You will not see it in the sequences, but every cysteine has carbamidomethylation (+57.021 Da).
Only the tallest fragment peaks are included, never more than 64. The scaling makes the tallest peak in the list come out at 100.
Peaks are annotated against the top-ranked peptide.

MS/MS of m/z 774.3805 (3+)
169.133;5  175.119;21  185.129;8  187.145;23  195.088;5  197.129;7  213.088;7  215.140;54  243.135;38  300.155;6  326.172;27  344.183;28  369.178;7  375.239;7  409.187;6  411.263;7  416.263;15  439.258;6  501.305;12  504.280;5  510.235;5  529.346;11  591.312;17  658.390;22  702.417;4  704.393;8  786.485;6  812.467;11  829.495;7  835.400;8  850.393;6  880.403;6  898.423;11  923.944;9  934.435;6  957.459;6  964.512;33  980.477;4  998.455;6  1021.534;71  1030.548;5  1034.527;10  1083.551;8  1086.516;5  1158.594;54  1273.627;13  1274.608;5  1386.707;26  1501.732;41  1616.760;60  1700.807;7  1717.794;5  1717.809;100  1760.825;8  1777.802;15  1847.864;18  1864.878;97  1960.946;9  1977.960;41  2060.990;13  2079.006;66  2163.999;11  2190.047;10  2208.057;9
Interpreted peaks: 175.119 is y1 | 375.239 is y3 | 504.280 is y4 | 591.312 is y5 | 704.393 is y6 | 964.512 is y8 | 1021.534 is y9 | 1158.594 is y10 | 1273.627 is y11 | 1386.707 is y12 | 1501.732 is y13 | 1616.760 is y14 | 1717.809 is y15 | 1864.878 is y16 | 1977.960 is y17 | 2079.006 is y18 | 2208.057 is y19 | 243.135 is b2 | 344.183 is b3 | 1847.864 is y16-NH3 | 923.944 is y16-H2O^2 | 1960.946 is y17-NH3 | 980.477 is y17-H2O^2 | 2060.990 is y18-H2O | 2190.047 is y19-H2O | 326.172 is b3-H2O | 439.258 is b4-H2O | 215.140 is a2 | 195.088 is internal HG
Best match: IETLFTN[Deamidated]DLDHGPYISETVR (0.98)
Modifications: deamidation on N7; Calculated monoisotopic mass: 2320.1223 Da; Intensity explained: 75%; Cleavages seen: 17 of 19; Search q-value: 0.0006; Neutral mass: 2320.120 Da; Residues the ladder does not order: P13-Y14, T18-V19

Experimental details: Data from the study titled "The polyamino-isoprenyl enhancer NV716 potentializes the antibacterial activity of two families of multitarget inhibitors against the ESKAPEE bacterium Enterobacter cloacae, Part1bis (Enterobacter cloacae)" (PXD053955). Species: Enterobacter cloacae. The sample: strain: ATCC 23355; material: cell lysate; extract: streptavidin enrichment of click-labelled proteins. The sample was digested using trypsin. The experiment used Q Exactive Plus as its mass spectrometer. Where isotope peaks gave a fragment's charge, it was converted to its singly charged m/z.